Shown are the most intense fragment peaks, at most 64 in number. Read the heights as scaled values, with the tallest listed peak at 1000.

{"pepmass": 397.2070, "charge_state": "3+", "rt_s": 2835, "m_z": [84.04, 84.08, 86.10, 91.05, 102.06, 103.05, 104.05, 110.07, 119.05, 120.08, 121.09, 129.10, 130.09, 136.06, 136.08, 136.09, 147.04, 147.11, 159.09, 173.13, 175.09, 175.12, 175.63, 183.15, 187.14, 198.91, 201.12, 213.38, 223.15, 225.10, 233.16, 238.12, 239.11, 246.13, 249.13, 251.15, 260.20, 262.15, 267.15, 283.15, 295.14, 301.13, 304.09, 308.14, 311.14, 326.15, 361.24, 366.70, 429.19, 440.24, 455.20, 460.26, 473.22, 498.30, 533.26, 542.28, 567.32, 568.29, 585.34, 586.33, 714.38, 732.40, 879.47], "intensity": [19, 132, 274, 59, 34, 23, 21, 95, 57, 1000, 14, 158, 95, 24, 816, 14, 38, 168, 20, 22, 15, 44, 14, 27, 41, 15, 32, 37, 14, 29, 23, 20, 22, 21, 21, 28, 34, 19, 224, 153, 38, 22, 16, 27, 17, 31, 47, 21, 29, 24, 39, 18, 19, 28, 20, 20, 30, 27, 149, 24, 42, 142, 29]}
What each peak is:
- 147.11: y1+ +K
- 260.20: y2+ +I
- 361.24: y3+ +T
- 498.30: y4+ +H
- 585.34: y5+ +S
- 732.40: y6+ +F
- 366.70: y6++
- 879.47: y7+ +F
- 440.24: y7++
- 311.14: b2+ +YF
- 129.10: y1-H2O+
- 130.09: y1-NH3+
- 567.32: y5-H2O+
- 714.38: y6-H2O+
- 283.15: a2+
- 225.10: internal SH
- 239.11: internal HT
- 267.15: internal FF-CO
- 295.14: internal FF
- 308.14: internal SHT-H2O
- 326.15: internal SHT
- 84.08: immonium K-NH3
- 86.10: immonium L/I
- 110.07: immonium H
- 120.08: immonium F
- 136.08: immonium Y
Candidate peptides:
1. YFFFSHTIK: 0.99
Formula: C61H80N12O13; Error: +2.0 ppm; Explained intensity: 80%; Bonds covered: 7 of 8; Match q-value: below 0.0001; Neutral mass: 1188.599 Da

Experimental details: Biological source: Maribacter sp. MAR_2009_72. Conditions of this sample: strain: MAR_2009_72 (DSM 29384); material: cells; medium: HaHa_100V with 0.3 g/L casamino acids; treatment: galactose; dose: 2 g/L; time: harvest at OD600 0.25. Proteolytic enzyme: trypsin. Setup: Q Exactive HF, HCD.